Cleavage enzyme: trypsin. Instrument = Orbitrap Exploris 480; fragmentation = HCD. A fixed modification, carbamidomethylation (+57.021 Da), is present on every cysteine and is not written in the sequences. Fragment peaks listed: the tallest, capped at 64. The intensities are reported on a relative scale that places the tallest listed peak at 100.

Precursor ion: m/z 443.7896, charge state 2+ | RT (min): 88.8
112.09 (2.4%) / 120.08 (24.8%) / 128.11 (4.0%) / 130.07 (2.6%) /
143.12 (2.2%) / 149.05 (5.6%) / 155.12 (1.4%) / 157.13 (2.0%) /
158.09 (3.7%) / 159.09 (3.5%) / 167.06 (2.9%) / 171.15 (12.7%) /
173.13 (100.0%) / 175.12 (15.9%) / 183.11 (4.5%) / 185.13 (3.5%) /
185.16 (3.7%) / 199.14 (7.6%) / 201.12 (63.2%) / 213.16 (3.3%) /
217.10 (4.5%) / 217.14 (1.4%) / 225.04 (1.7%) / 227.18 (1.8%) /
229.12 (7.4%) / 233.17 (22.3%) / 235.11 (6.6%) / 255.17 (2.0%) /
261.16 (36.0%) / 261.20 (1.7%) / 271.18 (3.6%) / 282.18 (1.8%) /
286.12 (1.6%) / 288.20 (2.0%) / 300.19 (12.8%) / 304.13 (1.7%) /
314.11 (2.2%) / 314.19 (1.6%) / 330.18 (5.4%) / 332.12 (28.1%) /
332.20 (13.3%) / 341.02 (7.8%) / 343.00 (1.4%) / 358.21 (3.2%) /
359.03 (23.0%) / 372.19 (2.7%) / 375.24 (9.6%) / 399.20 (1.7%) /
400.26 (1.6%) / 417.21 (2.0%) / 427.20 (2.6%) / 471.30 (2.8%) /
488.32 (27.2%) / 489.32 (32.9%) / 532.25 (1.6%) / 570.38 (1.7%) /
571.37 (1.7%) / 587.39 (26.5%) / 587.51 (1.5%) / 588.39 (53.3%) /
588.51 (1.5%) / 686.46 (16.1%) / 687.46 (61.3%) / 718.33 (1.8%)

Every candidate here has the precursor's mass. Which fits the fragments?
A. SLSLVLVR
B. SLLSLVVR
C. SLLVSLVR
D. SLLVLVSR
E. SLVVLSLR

The answer is E, SLVVLSLR.

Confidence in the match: 99%
Peak identities:
mz,ion
175.12,y1 +R
288.20,y2 +L
375.24,y3 +S
488.32,y4 +L
587.39,y5 +V
686.46,y6 +V
201.12,b2 +SL
300.19,b3 +V
158.09,y1-NH3
271.18,y2-NH3
358.21,y3-NH3
471.30,y4-NH3
183.11,b2-H2O
282.18,b3-H2O
173.13,a2
171.15,int(VV-CO)
185.16,int(LV-CO)
199.14,int(VV)
213.16,int(LV)
112.09,R-NH3 immonium